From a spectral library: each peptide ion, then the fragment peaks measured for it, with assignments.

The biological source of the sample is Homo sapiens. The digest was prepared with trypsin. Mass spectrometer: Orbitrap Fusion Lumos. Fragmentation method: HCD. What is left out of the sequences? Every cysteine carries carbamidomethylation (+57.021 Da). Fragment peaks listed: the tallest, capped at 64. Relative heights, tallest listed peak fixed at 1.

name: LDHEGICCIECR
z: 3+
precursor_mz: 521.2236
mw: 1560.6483
peakList:
- [1067.444, 0.04, "y8"]
- [985.388, 0.10, "b8"]
- [897.339, 0.14, "y6"]
- [894.379, 0.07]
- [825.358, 0.12, "b7"]
- [807.346, 0.03, "b7-18"]
- [781.293, 0.03]
- [737.308, 0.53, "y5"]
- [735.292, 0.09]
- [734.348, 0.04]
- [724.791, 0.07, "y11^2+"]
- [720.282, 0.05, "y5-17"]
- [717.415, 0.04]
- [716.283, 0.04, "y11-17^2+"]
- [715.785, 0.04, "y11-18^2+"]
- [712.273, 0.09]
- [665.327, 0.34, "b6"]
- [647.315, 0.10, "b6-18"]
- [646.299, 0.05]
- [637.332, 0.10, "a6"]
- [626.297, 0.03]
- [625.295, 0.03]
- [621.264, 0.06]
- [619.322, 0.03]
- [577.277, 0.62, "y4"]
- [552.242, 0.26, "b5"]
- [534.232, 0.07, "y8^2+"]
- [524.247, 0.08, "a5"]
- [506.237, 0.03]
- [495.221, 0.05, "b4"]
- [493.198, 0.04, "b8^2+"]
- [487.251, 0.03]
- [479.200, 0.06]
- [466.192, 0.04]
- [464.193, 1.00, "y3"]
- [449.173, 0.10, "y6^2+"]
- [447.692, 0.04]
- [446.182, 0.12, "y3-18"]
- [440.167, 0.04, "y6-18^2+"]
- [439.157, 0.05, "DHEG internal"]
- [429.155, 0.03]
- [421.694, 0.08]
- [413.182, 0.04, "b7^2+"]
- [402.188, 0.03]
- [399.184, 0.10]
- [382.136, 0.05, "DHE internal"]
- [369.157, 0.03, "y5^2+"]
- [366.177, 0.05, "b3"]
- [356.640, 0.04]
- [341.680, 0.08]
- [335.150, 0.39, "y2"]
- [321.069, 0.04, "CC internal"]
- [319.169, 0.26]
- [318.123, 0.05, "y2-17"]
- [296.106, 0.04]
- [272.172, 0.06]
- [253.093, 0.03, "DH internal"]
- [246.127, 0.06]
- [228.044, 0.06]
- [225.098, 0.05, "DH-28 internal"]
- [178.065, 0.06]
- [175.119, 0.10, "y1"]
- [133.043, 0.31, "imm C(cam)"]
- [116.017, 0.04]
Est. probability: 0.99

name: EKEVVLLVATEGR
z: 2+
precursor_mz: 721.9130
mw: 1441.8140
peakList:
- [1185.684, 0.52, "y11"]
- [1174.517, 0.10]
- [1110.518, 0.09]
- [1056.642, 0.42, "y10"]
- [1027.482, 0.48]
- [1010.456, 0.13]
- [957.573, 0.84, "y9"]
- [910.562, 0.04, "b8"]
- [899.423, 1.00]
- [858.505, 0.99, "y8"]
- [842.401, 0.70]
- [811.492, 0.07, "b7"]
- [793.483, 0.05, "b7-18"]
- [745.420, 0.64, "y7"]
- [745.350, 0.05]
- [712.910, 0.09, "prec-18^2+"]
- [698.408, 0.08, "b6"]
- [690.350, 0.14]
- [681.838, 0.04]
- [680.398, 0.08, "b6-18"]
- [657.394, 0.05, "y12^2+"]
- [652.402, 0.04]
- [632.336, 0.52, "y6"]
- [614.308, 0.34]
- [605.299, 0.04]
- [587.762, 0.15]
- [585.324, 0.10, "b5"]
- [581.330, 0.05]
- [579.249, 0.04]
- [570.243, 0.10]
- [567.313, 0.11, "b5-18"]
- [557.330, 0.04, "a5"]
- [557.285, 0.14]
- [545.275, 0.05]
- [539.319, 0.06]
- [533.268, 0.35, "y5"]
- [486.256, 0.16, "b4"]
- [468.245, 0.20, "b4-18"]
- [462.230, 0.12, "y4"]
- [458.261, 0.04, "a4"]
- [440.250, 0.06]
- [434.243, 0.06]
- [417.217, 0.12]
- [387.187, 0.27, "b3"]
- [385.208, 0.09]
- [369.176, 0.18, "b3-18"]
- [357.213, 0.07, "KEV internal"]
- [353.218, 0.06]
- [351.166, 0.09]
- [339.202, 0.06, "KEV-18 internal"]
- [329.193, 0.12]
- [328.186, 0.05, "EVV internal"]
- [304.132, 0.06]
- [286.139, 0.05]
- [276.101, 0.12]
- [272.171, 0.05]
- [270.181, 0.13]
- [258.145, 0.17, "b2"]
- [240.134, 0.44, "b2-18"]
- [232.140, 0.11, "y2"]
- [222.124, 0.07]
- [175.119, 0.06, "y1"]
- [165.069, 0.04]
- [129.102, 0.26]
Est. probability: 0.99

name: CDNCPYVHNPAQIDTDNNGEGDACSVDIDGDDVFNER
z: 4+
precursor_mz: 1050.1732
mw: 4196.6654
peakList:
- [1640.684, 0.03, "y14"]
- [1569.660, 0.07, "b13"]
- [1480.655, 0.10, "y13"]
- [1456.573, 0.07, "b12"]
- [1393.624, 0.09, "y12"]
- [1328.514, 0.08, "b11"]
- [1294.554, 0.51, "y11"]
- [1277.533, 0.05, "y11-17"]
- [1276.544, 0.05, "y11-18"]
- [1244.477, 0.04]
- [1179.527, 0.24, "y10"]
- [1160.424, 0.14, "b9"]
- [1135.556, 0.04]
- [1085.427, 0.04]
- [1066.443, 1.00, "y9"]
- [1064.928, 0.04, "b18^2+"]
- [1057.164, 0.06]
- [1056.812, 0.05]
- [1048.425, 0.05, "y9-18"]
- [1046.376, 0.04, "b8"]
- [1007.908, 0.04, "b17^2+"]
- [951.416, 0.67, "y8"]
- [909.324, 0.03, "b7"]
- [907.439, 0.05]
- [894.396, 0.12, "y7"]
- [891.315, 0.03, "b7-18"]
- [843.346, 0.05, "b14^2+ iso1"]
- [842.848, 0.04, "b14^2+"]
- [825.441, 0.05]
- [824.932, 0.04]
- [785.332, 0.09, "b13^2+"]
- [779.369, 0.25, "y6"]
- [728.789, 0.17, "b12^2+"]
- [720.278, 0.06, "b12-17^2+"]
- [673.276, 0.04]
- [664.762, 0.08, "b11^2+"]
- [664.341, 0.23, "y5"]
- [650.764, 0.04]
- [611.292, 0.04, "PYVHN internal"]
- [580.717, 0.06, "b9^2+"]
- [565.273, 0.38, "y4"]
- [550.138, 0.16, "b4"]
- [548.256, 0.03]
- [462.165, 0.09, "CSVD internal"]
- [418.204, 0.18, "y3"]
- [407.134, 0.06]
- [403.109, 0.05, "DGDD internal"]
- [401.175, 0.03, "y3-17"]
- [390.107, 0.09, "b3"]
- [304.161, 0.07, "y2"]
- [302.134, 0.06, "SVD internal"]
- [276.064, 0.06, "b2"]
- [229.118, 0.06, "ID internal"]
- [204.087, 0.12]
- [201.123, 0.12, "ID-28 internal"]
- [187.107, 0.03, "SV internal"]
- [186.076, 0.03]
- [175.119, 0.10, "y1"]
- [168.066, 0.04]
- [159.113, 0.05, "SV-28 internal"]
- [138.055, 0.08]
- [133.043, 0.09, "a1"]
- [126.055, 0.04]
- [120.081, 0.03, "imm F"]
Est. probability: 0.99

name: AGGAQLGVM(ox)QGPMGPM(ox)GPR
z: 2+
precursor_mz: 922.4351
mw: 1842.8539
peakList:
- [1459.686, 0.21, "y14"]
- [1395.689, 0.23, "y14-64"]
- [1346.602, 0.72, "y13"]
- [1331.692, 0.13]
- [1289.580, 0.16, "y12"]
- [1282.602, 1.00, "y13-64"]
- [1225.579, 0.22, "y12-64"]
- [1218.607, 0.41]
- [1213.534, 0.13]
- [1210.631, 0.18]
- [1209.625, 0.17]
- [1190.512, 0.45, "y11"]
- [1126.511, 0.66, "y11-64"]
- [1089.500, 0.10]
- [1062.517, 0.30]
- [1043.476, 0.46, "y10"]
- [1026.456, 0.12, "y10-17"]
- [1014.581, 0.14]
- [979.477, 0.29, "y10-64"]
- [915.417, 0.80, "y9"]
- [913.439, 0.15]
- [905.398, 0.11]
- [890.429, 0.12, "prec-64^2+"]
- [858.396, 0.47, "y8"]
- [851.419, 0.50, "y9-64"]
- [829.327, 0.12]
- [799.333, 0.12]
- [794.399, 0.27, "y8-64"]
- [668.337, 0.11]
- [654.357, 0.18, "b8"]
- [630.302, 0.46, "y6"]
- [573.282, 0.18, "y5"]
- [566.302, 0.24, "y6-64"]
- [555.289, 0.13, "b7"]
- [498.267, 0.26, "b6"]
- [487.251, 0.22]
- [470.271, 0.15, "a6"]
- [467.225, 0.14]
- [453.245, 0.19]
- [410.203, 0.32]
- [388.219, 0.17]
- [385.183, 0.35, "b5"]
- [370.209, 0.12, "GAQL internal"]
- [368.156, 0.14, "b5-17"]
- [340.161, 0.12]
- [329.194, 0.20, "y3"]
- [325.186, 0.14]
- [314.146, 0.12, "GGAQ internal"]
- [297.119, 0.15]
- [274.151, 0.15]
- [272.171, 0.12, "y2"]
- [257.124, 0.43, "b4"]
- [242.150, 0.10, "QL internal"]
- [242.113, 0.10]
- [229.129, 0.18, "a4"]
- [226.119, 0.10]
- [225.098, 0.26]
- [204.087, 0.16]
- [186.087, 0.22, "b3"]
- [175.119, 0.16, "y1"]
- [171.076, 0.26]
- [155.081, 0.11, "GP internal"]
- [138.055, 0.14]
- [126.055, 0.11]
Est. probability: 0.99

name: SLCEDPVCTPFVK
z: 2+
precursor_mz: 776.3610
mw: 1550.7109
peakList:
- [1351.609, 0.08, "y11"]
- [1191.572, 0.13, "y10"]
- [1062.530, 0.21, "y9"]
- [1031.974, 0.09]
- [1014.581, 0.06]
- [947.502, 0.70, "y8"]
- [892.274, 0.13]
- [875.251, 0.05]
- [767.373, 0.08]
- [751.382, 0.17, "y6"]
- [745.345, 0.09]
- [661.207, 0.08]
- [605.226, 0.05, "b5"]
- [591.350, 0.07, "y5"]
- [514.194, 0.09]
- [513.202, 0.06]
- [512.195, 0.06]
- [490.303, 0.31, "y4"]
- [486.202, 0.09]
- [484.202, 0.06]
- [429.235, 0.07]
- [425.133, 0.19]
- [424.140, 0.10]
- [423.136, 0.05]
- [405.107, 0.35, "CED internal"]
- [403.164, 0.07, "LCE internal"]
- [369.193, 0.11]
- [361.155, 0.12, "b3"]
- [352.165, 0.14]
- [298.139, 0.08]
- [296.123, 0.11]
- [290.080, 0.21]
- [274.188, 0.06]
- [272.172, 0.18]
- [272.123, 0.06]
- [265.100, 0.41]
- [263.106, 1.00]
- [262.085, 0.10]
- [237.124, 0.08]
- [227.102, 0.11]
- [226.118, 0.07]
- [215.139, 0.05]
- [212.103, 0.12]
- [205.097, 0.05]
- [201.123, 0.17, "b2"]
- [199.107, 0.11]
- [199.071, 0.06]
- [185.092, 0.14]
- [175.119, 0.20]
- [173.128, 0.28, "a2"]
- [171.076, 0.11]
- [169.133, 0.05]
- [167.081, 0.06]
- [166.053, 0.06]
- [159.091, 0.08]
- [157.097, 0.11]
- [147.113, 0.12, "y1"]
- [138.055, 0.06]
- [136.076, 0.28]
- [133.043, 0.35, "imm C(cam)"]
- [130.086, 0.09, "y1-17"]
- [129.102, 0.14, "y1-18"]
- [120.081, 0.23, "imm F"]
- [110.071, 0.13]
Est. probability: 0.99